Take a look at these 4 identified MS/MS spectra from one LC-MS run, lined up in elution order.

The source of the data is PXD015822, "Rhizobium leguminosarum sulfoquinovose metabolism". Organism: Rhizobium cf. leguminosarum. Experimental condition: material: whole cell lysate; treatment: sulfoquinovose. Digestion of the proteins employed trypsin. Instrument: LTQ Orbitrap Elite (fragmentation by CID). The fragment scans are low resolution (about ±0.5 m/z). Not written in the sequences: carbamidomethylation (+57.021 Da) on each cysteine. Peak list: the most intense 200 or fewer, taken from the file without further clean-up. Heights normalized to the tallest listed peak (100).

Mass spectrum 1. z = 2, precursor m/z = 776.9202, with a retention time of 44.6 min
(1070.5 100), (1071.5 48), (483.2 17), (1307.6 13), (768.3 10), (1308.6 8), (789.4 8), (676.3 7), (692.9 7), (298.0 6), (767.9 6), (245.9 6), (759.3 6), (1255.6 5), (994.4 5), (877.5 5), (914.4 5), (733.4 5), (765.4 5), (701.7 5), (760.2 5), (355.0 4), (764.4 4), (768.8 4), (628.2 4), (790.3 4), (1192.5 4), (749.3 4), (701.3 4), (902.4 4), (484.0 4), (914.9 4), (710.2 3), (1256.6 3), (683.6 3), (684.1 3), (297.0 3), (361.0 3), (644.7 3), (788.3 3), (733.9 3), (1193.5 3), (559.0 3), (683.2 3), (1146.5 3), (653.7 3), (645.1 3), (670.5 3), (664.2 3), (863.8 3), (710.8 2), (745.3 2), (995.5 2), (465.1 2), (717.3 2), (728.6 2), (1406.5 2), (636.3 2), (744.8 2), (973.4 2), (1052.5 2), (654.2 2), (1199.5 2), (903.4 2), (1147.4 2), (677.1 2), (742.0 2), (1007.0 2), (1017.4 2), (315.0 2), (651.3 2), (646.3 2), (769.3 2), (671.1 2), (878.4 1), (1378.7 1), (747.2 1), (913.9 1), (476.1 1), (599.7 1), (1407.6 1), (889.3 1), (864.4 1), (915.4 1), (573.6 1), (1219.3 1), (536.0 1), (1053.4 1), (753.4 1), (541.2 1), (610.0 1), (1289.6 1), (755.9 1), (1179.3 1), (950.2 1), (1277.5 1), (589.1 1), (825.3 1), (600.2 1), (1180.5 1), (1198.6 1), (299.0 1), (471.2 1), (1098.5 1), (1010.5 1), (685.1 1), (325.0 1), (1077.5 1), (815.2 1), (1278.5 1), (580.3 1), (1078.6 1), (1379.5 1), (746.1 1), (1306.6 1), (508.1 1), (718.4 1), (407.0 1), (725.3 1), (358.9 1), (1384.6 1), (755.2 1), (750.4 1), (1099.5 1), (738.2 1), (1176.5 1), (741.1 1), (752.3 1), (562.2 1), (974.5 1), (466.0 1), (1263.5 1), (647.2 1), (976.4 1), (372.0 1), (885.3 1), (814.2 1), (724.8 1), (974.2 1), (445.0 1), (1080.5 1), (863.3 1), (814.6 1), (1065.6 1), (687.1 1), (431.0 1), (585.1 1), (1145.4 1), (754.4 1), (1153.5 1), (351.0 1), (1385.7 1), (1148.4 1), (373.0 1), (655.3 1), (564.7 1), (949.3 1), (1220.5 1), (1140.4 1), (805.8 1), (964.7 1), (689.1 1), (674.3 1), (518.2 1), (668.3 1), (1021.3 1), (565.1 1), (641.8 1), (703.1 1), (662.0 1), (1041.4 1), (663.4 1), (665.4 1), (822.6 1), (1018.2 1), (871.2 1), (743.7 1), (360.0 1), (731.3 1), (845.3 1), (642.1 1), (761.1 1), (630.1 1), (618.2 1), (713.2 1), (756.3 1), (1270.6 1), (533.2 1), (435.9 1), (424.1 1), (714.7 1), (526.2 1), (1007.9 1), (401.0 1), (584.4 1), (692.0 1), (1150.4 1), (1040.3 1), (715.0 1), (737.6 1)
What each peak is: [(361.0, "y3 +DAR"), (676.3, "y6 +SLD"), (789.4, "y7 +L"), (902.4, "y8 +L"), (1070.5, "y10 +PA"), (1255.6, "y12 +GK"), (692.9, "y13^2 +E"), (298.0, "b3 +PAE"), (355.0, "b4 +G"), (483.2, "b5 +K"), (764.4, "b8 +PAL"), (877.5, "b9 +L"), (1192.5, "b12 +SLD"), (1307.6, "b13 +D"), (465.1, "b5-H2O"), (767.9, "precursor-H2O^2"), (466.0, "b5-H2O M+1"), (484.0, "b5 M+1"), (677.1, "y6 M+1"), (790.3, "y7 M+1"), (878.4, "b9 M+1"), (903.4, "y8 M+1"), (1071.5, "y10 M+1"), (1193.5, "b12 M+1"), (1256.6, "y12 M+1"), (1308.6, "b13 M+1")]
Hits:
#1 PAEGKPALLSLDDAR	0.99
Chemical formula: C67H113N19O23
Mass error: +0.1 ppm
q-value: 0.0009

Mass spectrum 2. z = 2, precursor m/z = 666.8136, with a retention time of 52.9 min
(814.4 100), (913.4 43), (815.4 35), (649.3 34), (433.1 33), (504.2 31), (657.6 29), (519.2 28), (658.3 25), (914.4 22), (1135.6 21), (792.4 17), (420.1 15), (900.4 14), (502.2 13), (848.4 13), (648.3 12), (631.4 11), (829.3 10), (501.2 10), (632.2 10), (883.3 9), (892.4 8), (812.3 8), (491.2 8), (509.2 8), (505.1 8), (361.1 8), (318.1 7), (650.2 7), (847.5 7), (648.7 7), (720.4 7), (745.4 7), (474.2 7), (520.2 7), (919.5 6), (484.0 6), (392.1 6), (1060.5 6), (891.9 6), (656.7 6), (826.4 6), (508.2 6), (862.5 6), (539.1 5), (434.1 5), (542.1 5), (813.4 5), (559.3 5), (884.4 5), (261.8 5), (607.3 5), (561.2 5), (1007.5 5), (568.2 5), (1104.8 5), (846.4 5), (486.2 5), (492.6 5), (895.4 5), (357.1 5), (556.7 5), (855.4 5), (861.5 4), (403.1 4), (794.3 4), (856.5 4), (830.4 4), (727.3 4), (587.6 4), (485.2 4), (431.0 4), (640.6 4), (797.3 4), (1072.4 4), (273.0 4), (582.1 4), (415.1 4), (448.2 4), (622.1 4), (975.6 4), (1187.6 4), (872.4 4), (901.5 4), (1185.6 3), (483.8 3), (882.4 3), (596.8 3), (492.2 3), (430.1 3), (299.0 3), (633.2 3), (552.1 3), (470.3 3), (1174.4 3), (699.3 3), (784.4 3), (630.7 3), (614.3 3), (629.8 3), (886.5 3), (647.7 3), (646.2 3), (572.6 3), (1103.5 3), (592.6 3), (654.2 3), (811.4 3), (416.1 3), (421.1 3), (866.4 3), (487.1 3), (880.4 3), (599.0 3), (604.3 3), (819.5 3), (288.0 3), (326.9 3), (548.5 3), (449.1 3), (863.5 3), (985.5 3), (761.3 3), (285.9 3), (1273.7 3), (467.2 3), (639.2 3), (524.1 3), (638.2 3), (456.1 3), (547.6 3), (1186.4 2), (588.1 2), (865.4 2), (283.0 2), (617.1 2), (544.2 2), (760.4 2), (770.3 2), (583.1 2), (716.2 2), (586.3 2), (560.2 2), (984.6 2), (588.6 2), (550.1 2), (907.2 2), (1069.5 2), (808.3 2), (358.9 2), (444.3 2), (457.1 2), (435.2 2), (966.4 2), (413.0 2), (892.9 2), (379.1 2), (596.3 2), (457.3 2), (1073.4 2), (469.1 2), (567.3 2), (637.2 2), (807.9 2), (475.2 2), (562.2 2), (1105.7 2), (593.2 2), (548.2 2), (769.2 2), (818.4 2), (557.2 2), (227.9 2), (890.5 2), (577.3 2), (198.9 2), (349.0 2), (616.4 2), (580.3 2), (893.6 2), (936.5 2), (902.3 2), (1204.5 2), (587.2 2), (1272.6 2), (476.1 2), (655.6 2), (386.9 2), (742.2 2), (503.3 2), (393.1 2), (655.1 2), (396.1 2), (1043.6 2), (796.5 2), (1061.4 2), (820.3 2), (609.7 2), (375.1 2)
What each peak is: [(318.1, "y3 +GNK"), (433.1, "y4 +N[+0.9840]"), (504.2, "y5 +A"), (814.4, "y7 +FY"), (913.4, "y8 +V"), (1060.5, "y9 +F"), (631.4, "y11^2 +SN"), (273.0, "b3 +ASN"), (420.1, "b4 +F"), (519.2, "b5 +V"), (829.3, "b7 +FY"), (900.4, "b8 +A"), (1072.4, "b10 +N[+0.9840]G"), (486.2, "y5-H2O"), (403.1, "b4-NH3"), (501.2, "b5-H2O"), (502.2, "b5-NH3"), (648.3, "b6-H2O"), (649.3, "b6-NH3"), (812.3, "b7-NH3"), (882.4, "b8-H2O"), (883.3, "b8-NH3"), (392.1, "a4"), (491.2, "a5"), (657.6, "precursor-H2O^2"), (421.1, "b4 M+1"), (434.1, "y4 M+1"), (503.3, "b5-NH3 M+1"), (505.1, "y5 M+1"), (520.2, "b5 M+1"), (813.4, "b7-NH3 M+1"), (815.4, "y7 M+1"), (830.4, "b7 M+1"), (884.4, "b8-NH3 M+1"), (901.5, "b8 M+1"), (914.4, "y8 M+1"), (1061.4, "y9 M+1"), (1073.4, "b10 M+1")]
Hits:
#1 ASNFVFYAN[+0.9840]GNK	0.95
Chemical formula: C61H85N15O19
Mass error: -1.5 ppm
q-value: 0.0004

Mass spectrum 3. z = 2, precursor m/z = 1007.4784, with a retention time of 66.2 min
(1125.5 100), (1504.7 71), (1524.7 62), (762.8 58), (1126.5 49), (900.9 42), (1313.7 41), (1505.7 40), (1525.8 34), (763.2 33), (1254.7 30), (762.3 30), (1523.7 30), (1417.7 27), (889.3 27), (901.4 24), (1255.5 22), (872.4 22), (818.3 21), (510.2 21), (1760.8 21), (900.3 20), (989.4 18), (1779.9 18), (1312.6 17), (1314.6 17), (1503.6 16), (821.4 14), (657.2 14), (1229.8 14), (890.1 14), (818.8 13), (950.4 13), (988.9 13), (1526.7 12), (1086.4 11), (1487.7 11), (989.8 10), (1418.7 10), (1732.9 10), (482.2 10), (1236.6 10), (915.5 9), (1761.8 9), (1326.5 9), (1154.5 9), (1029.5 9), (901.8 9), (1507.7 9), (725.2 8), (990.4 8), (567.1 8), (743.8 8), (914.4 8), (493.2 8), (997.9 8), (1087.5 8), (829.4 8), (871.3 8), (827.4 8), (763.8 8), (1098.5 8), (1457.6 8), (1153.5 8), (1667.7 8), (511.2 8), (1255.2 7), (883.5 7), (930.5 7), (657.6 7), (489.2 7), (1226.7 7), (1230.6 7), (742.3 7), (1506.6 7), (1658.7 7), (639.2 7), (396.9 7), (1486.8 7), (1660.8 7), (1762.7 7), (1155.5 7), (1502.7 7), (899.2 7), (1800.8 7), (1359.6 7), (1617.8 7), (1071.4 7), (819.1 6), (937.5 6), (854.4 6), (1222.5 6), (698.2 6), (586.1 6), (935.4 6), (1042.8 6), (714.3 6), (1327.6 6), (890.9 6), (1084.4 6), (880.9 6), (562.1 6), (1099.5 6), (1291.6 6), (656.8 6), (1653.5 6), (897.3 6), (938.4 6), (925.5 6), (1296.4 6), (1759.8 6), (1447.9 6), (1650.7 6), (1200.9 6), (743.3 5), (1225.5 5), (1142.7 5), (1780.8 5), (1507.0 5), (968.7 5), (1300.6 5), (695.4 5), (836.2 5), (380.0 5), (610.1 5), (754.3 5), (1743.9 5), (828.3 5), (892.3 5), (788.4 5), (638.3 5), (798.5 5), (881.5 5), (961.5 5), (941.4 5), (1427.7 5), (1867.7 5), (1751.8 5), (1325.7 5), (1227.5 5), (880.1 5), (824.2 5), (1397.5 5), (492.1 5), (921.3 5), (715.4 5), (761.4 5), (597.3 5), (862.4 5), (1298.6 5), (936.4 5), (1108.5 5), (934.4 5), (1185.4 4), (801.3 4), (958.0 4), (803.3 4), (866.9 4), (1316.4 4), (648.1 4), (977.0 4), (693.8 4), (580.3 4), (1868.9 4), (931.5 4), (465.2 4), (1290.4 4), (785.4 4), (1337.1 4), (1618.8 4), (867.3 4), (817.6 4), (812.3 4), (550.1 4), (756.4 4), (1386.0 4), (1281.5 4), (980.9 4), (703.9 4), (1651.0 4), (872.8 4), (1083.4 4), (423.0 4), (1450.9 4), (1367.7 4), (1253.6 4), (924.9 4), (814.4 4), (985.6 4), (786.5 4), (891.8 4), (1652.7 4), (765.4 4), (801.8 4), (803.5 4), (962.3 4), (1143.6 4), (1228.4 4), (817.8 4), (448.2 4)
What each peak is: [(567.1, "y5"), (829.4, "y7 +MM"), (900.3, "y8 +A"), (1125.5, "y10 +PQ"), (1254.7, "y11 +E"), (1417.7, "y12 +Y"), (1504.7, "y13 +S"), (1617.8, "y14 +I"), (597.3, "b6"), (889.3, "b8 +YE"), (1667.7, "b15"), (1236.6, "y11-H2O"), (580.3, "b6-NH3"), (742.3, "b7-H2O"), (871.3, "b8-H2O"), (872.4, "b8-NH3"), (1298.6, "b12-H2O"), (1650.7, "b15-NH3"), (1751.8, "b16-NH3"), (482.2, "a5"), (493.2, "b5-NH3 or y4-NH3"), (510.2, "y4 or b5"), (1487.7, "b14-NH3 or y13-NH3"), (890.1, "b8 M+1"), (1126.5, "y10 M+1"), (1418.7, "y12 M+1"), (1505.7, "y13 M+1"), (1618.8, "y14 M+1")]
Hits:
#1 PGQNISYEPQAMMGYTVK	0.90
Chemical formula: C88H136N22O28S2
Mass error: +4.3 ppm
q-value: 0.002

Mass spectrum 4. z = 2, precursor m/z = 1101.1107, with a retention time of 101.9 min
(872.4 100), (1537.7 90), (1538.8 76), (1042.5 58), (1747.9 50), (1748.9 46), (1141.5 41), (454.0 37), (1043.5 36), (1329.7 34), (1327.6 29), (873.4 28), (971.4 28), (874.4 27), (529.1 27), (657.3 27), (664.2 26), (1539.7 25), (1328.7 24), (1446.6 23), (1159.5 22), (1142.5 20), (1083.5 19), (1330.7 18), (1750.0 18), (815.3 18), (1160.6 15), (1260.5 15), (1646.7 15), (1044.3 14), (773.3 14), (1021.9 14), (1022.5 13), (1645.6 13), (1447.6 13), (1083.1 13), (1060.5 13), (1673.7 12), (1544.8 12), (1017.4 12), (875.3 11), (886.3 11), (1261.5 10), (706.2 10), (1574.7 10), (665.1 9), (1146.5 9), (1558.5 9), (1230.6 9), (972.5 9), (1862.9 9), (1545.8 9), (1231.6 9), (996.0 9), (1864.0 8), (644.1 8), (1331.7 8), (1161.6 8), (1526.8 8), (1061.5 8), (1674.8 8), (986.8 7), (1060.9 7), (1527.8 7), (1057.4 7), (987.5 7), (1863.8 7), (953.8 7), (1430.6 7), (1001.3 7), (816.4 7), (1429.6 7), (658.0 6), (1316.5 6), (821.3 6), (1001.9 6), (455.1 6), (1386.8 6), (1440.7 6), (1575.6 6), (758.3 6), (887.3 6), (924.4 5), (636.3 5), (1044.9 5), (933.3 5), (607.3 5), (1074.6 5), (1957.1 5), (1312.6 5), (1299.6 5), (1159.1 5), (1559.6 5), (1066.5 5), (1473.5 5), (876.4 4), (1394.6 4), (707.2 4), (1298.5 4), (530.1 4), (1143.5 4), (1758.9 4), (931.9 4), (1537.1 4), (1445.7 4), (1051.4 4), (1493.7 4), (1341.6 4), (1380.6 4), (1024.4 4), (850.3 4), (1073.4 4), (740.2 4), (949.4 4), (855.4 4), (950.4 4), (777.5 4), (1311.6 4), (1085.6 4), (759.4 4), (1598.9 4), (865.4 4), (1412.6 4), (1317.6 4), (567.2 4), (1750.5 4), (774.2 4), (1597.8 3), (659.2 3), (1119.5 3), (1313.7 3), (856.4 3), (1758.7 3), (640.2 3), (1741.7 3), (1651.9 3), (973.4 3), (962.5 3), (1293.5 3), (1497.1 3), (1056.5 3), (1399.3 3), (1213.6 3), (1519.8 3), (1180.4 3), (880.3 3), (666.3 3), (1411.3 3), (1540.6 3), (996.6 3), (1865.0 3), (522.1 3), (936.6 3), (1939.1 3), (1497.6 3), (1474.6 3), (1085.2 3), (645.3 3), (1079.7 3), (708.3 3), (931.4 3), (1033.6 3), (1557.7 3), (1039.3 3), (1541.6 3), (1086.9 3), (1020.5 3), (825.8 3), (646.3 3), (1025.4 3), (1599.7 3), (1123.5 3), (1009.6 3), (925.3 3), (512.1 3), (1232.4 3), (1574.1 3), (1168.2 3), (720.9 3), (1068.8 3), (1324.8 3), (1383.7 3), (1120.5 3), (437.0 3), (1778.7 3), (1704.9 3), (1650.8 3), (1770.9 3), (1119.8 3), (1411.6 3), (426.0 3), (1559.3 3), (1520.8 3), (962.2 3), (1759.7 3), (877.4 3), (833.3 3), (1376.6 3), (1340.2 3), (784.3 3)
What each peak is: [(657.3, "y6"), (758.3, "y7 +T"), (815.3, "y8 +G"), (872.4, "y9 +G"), (971.4, "y10 +V"), (1042.5, "y11 +A"), (1141.5, "y12 +V"), (1327.6, "y13 +W"), (1440.7, "y14 +L"), (1537.7, "y15 +P"), (1650.8, "y16 +L"), (1747.9, "y17 +P"), (1862.9, "y18 +D"), (996.0, "y19^2 +Q"), (454.0, "b4"), (664.2, "b6 +PL"), (1060.5, "b9 +PLW"), (1159.5, "b10 +V"), (1230.6, "b11 +A"), (1329.7, "b12 +V"), (1544.8, "b15 +GGT"), (855.4, "y9-NH3"), (1123.5, "y12-H2O"), (1519.8, "y15-H2O"), (437.0, "b4-NH3"), (1213.6, "b11-NH3"), (1311.6, "b12-H2O"), (1526.8, "b15-H2O"), (636.3, "a6"), (455.1, "b4 M+1"), (665.1, "b6 M+1"), (816.4, "y8 M+1"), (873.4, "y9 M+1"), (972.5, "y10 M+1"), (1043.5, "y11 M+1"), (1160.6, "b10 M+1"), (1231.6, "b11 M+1"), (1328.7, "y13 M+1"), (1330.7, "b12 M+1"), (1538.8, "y15 M+1"), (1545.8, "b15 M+1"), (1651.9, "y16 M+1"), (1748.9, "y17 M+1"), (1863.8, "y18 M+1")]
Hits:
#1 PLQDPLPLWVAVGGTPQSVAR	0.99
Chemical formula: C101H161N27O28
Mass error: +2.9 ppm
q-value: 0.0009